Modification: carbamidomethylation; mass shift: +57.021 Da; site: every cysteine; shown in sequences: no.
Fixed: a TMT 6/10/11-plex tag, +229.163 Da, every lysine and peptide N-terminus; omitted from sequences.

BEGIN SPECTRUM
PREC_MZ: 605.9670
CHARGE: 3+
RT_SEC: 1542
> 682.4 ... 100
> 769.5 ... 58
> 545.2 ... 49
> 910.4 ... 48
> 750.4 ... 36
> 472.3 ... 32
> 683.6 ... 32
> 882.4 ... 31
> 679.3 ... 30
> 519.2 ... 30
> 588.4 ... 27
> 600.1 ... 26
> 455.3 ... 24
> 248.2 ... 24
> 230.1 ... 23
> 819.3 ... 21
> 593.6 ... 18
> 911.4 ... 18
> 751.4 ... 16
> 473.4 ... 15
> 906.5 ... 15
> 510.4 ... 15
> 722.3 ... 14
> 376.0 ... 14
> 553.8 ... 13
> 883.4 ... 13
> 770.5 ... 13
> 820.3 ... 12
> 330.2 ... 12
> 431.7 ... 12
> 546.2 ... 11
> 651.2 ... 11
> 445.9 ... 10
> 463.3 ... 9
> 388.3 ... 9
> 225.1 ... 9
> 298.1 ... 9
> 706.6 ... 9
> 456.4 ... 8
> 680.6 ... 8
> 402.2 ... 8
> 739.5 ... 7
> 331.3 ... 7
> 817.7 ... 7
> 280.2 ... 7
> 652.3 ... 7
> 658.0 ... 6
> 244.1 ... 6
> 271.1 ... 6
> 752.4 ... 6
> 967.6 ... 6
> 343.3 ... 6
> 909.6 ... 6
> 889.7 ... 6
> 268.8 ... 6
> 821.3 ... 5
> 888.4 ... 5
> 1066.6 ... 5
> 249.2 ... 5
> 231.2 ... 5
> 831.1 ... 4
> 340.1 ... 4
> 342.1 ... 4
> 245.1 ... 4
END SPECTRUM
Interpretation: TGMCACHSPLPSIR
Match probability: 0.99
Runners-up: n/a
Modifications: only the fixed ones | Calculated monoisotopic mass: 1814.8793 Da | Error: -0.1 ppm | Share of listed intensity explained: 54% | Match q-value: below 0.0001 | Precursor neutral mass: 1814.879 Da | Order not shown by the fragments: T1-G2, P9-L10, P11-R14
Ion assignments:
- 271.1: y2-NH3
- 388.3: b2
- 455.3: y4-NH3
- 456.4: y4-NH3 isotope
- 472.3: y4
- 519.2: b3
- 600.1: precursor-H2O+++
- 679.3: b4
- 682.4: y6
- 683.6: y6 isotope
- 722.3: a5
- 750.4: b5
- 751.4: b5 isotope
- 769.5: y7
- 770.5: y7 isotope
- 882.4: a6
- 906.5: y8
- 910.4: b6
- 911.4: b6 isotope
- 1066.6: y9

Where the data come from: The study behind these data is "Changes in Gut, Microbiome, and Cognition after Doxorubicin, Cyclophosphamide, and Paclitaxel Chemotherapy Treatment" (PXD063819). Taxonomy: Mus musculus. Digestion enzyme: trypsin. The measurements were made on Orbitrap Eclipse. Low-resolution MS/MS; allow 0.5 m/z on fragment masses.